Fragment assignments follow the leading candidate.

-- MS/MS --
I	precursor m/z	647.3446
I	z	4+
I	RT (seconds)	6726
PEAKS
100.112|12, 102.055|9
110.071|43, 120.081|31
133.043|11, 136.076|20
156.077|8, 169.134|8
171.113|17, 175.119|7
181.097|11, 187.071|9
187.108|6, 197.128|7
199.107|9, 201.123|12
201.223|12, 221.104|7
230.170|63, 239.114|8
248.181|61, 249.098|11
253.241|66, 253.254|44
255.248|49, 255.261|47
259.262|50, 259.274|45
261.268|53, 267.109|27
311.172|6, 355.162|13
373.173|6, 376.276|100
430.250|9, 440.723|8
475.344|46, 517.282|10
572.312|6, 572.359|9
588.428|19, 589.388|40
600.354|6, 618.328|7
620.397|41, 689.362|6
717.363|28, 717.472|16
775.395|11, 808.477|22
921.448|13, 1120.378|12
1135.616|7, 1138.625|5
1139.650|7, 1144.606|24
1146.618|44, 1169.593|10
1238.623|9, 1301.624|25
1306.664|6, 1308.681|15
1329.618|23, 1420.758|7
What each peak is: y1 at 376.276 | y2 at 475.344 | y3 at 589.388 | b9 at 1169.593 | b10 at 1329.618 | y3-NH3 at 572.359 | b6-H2O²⁺ at 440.723 | Imm-E at 102.055 | Imm-H at 110.071 | Imm-C(cam) at 133.043 | intact tag at 230.170
ID: [+229.1629]-EHVSDTLTGC[+57.0215]PTLEDLNVK[+229.1629] - 0.90
Explained intensity: 26%
Neutral mass: 2585.349 Da
Stretches of unproven order: E1-G9, P11-L16

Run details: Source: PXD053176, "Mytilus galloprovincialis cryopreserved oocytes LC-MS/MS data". Material from Mytilus galloprovincialis was analysed. The sample: material: oocytes; multiplexed conditions: seawater control, DMSO 1.5 M, ethylene glycol 1.5 M, each cryoprotectant with flash freezing or monitored slow freezing; fraction: 4. The protease used was trypsin. Run on LTQ Orbitrap Elite.